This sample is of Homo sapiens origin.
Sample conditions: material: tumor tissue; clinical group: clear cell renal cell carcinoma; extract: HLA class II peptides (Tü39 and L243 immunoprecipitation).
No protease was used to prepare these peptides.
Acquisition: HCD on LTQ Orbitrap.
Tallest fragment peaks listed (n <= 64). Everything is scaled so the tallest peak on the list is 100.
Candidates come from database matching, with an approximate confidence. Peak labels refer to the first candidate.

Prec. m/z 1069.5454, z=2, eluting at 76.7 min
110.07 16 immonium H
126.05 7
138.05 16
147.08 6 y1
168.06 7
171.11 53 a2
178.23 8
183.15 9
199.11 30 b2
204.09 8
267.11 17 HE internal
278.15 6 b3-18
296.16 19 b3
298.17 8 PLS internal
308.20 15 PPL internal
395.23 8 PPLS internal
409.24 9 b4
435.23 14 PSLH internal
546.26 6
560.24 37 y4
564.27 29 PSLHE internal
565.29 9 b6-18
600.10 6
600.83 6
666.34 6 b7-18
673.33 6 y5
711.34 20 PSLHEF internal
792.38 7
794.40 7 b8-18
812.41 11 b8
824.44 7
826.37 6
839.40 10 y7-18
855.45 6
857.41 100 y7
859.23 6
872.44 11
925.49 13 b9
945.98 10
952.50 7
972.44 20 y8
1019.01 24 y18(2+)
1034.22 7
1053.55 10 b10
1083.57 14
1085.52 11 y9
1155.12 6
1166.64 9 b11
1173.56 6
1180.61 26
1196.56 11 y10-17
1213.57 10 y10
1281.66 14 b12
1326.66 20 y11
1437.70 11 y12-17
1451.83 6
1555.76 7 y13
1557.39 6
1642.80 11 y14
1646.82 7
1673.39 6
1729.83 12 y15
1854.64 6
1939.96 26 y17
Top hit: TPPLSSTQLQIDPSLHEFQ
Certainty: almost certain, 99%
Mods: none | Molecular formula: C95H148N24O32 | Error: +3.3 ppm | Explained intensity: 75% | Bonds covered: 14 of 18 | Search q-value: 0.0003 | Source protein: Basement membrane-specific heparan sulfate proteoglycan core protein (HSPG2, P98160) | Position in protein: 563-581 | Taxon: Homo sapiens | Measured neutral mass: 2137.076 Da | Stretches of unproven order: T7-Q8, P13-S14, H16-F18